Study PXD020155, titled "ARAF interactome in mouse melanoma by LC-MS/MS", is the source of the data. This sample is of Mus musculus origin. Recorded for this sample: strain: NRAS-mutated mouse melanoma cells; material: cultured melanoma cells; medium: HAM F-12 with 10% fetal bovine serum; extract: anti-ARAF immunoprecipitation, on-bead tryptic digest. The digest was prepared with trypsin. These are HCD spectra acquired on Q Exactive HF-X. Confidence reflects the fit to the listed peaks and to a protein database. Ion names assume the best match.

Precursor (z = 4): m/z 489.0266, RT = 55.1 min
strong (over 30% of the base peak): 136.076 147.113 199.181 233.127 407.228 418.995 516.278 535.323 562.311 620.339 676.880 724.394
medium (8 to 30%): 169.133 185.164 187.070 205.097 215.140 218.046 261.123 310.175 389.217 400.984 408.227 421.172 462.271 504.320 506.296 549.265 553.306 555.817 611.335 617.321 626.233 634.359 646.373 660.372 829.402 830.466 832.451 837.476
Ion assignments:
  147.11 y1
  310.18 y2
  407.23 y3
  506.30 y4
  634.36 y5
  830.47 y7
  646.37 y11++
  549.27 b5
  832.45 b8
  562.31 b10++
  660.37 b12++
  724.39 b13++
  389.22 y3-H2O
  617.32 y5-NH3
  553.31 b10-H2O++
  187.07 int GE
  233.13 int YP-CO
  261.12 int YP
  421.17 int YGEA
  462.27 int GIKY
  136.08 immonium Y
Match: KYGEALGIKYPVQVPYK
Match probability: 99%
PTMs: none
Elemental formula: C94H145N21O24
Monoisotopic mass: 1952.0771 Da
Precursor mass error: +0.1 ppm
Explained intensity: 52%
Residues the ladder does not order: K1-A5, G7-I8, K9-Y10, P11-V12